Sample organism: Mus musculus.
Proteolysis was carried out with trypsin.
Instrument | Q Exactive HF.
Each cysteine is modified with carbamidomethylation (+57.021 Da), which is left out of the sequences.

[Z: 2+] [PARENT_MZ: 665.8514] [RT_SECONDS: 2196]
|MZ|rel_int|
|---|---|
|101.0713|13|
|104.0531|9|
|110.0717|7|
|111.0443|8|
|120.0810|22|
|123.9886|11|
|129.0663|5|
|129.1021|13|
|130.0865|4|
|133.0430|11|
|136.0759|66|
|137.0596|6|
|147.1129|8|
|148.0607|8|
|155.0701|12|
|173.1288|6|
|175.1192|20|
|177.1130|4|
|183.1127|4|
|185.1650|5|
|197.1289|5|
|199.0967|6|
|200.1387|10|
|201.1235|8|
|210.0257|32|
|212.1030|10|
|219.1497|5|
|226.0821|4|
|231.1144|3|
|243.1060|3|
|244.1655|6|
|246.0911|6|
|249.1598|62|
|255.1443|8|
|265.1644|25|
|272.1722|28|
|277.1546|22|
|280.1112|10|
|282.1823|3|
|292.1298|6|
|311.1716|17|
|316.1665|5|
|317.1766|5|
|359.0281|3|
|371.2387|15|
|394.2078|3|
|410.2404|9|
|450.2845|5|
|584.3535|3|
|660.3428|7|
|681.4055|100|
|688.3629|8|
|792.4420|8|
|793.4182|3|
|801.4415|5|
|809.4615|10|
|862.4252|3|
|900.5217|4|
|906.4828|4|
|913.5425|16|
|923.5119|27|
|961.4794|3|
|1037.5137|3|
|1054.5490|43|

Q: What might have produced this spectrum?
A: YIMNQPNVVPR, probability 0.99

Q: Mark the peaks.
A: 175.1192 (y1) | 272.1722 (y2) | 371.2387 (y3) | 584.3535 (y5) | 681.4055 (y6) | 809.4615 (y7) | 923.5119 (y8) | 1054.5490 (y9) | 277.1546 (b2) | 255.1443 (y2-NH3) | 792.4420 (y7-NH3) | 906.4828 (y8-NH3) | 1037.5137 (y9-NH3) | 249.1598 (a2) | 197.1289 (int(VP)) | 212.1030 (int(PN)) | 246.0911 (int(MN)) | 311.1716 (int(PNV)) | 410.2404 (int(PNVV)) | 101.0713 (immonium Q) | 104.0531 (immonium M) | 136.0759 (immonium Y)

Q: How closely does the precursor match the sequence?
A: Since the calculated m/z is 665.8504, the error works out to +1.4 ppm.

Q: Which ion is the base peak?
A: Identity of m/z 681.4055: y6 - the last 6 residues (PNVVPR), charge 1+.

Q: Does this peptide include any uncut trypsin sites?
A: Zero missed sites.